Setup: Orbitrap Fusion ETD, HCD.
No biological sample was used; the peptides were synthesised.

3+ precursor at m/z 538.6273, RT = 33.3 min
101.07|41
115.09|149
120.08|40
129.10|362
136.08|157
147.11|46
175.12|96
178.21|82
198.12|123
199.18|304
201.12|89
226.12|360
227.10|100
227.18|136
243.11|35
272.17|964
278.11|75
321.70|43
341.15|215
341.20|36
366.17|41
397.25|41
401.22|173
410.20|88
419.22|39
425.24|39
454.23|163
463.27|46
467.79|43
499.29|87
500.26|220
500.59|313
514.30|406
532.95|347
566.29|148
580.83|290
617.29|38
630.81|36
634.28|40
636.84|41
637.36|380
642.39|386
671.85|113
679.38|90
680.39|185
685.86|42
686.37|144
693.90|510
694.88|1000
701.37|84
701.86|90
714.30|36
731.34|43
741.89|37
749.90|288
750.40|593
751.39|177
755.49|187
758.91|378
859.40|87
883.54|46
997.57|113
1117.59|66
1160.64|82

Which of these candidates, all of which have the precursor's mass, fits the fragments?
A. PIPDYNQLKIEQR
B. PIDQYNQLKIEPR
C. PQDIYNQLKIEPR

Answer: C
For the b and y ions, the match counts are 2 for A, 18 for B and 21 for C.

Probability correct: 0.99
What each peak is:
101.07,imm(Q)
136.08,imm(Y)
175.12,y1
198.12,a2
226.12,b2
227.10,internal EP
243.11,internal NQ
272.17,y2
278.11,internal YN
321.70,y5²⁺
341.15,b3
401.22,y3
425.24,y10³⁺
454.23,b4
499.29,y8²⁺
514.30,y4
532.95,precursor-NH3³⁺
580.83,y9²⁺
617.29,b5
642.39,y5
671.85,b11²⁺
686.37,y11-NH3²⁺
694.88,y11²⁺
714.30,b6-NH3
731.34,b6
749.90,y12-H2O²⁺
750.40,y12-NH3²⁺
755.49,y6
758.91,y12²⁺
859.40,b7
883.54,y7
997.57,y8
1160.64,y9